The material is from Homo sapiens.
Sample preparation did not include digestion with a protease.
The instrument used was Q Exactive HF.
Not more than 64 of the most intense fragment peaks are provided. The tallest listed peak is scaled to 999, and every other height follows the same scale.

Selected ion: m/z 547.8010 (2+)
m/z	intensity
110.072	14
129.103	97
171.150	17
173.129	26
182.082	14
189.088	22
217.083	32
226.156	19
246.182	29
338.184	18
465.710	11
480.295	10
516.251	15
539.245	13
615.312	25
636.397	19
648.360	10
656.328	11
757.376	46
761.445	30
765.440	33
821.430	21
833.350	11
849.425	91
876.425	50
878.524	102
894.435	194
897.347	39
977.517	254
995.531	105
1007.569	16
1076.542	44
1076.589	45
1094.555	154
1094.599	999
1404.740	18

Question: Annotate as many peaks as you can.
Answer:
* 246.182 = y2+ +KV
* 480.295 = y4+ +PH
* 636.397 = y5+ +R
* 765.440 = y6+ +E
* 878.524 = y7+ +L
* 1007.569 = y8+ +E
* 217.083 = b2+ +SE
* 615.312 = b5+ +LER
* 849.425 = b7+ +PH
* 977.517 = b8+ +K
* 189.088 = a2+
* 821.430 = a7+
* 1094.599 = precursor+
* 110.072 = H immonium

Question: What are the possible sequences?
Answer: SELERPHKV [firm]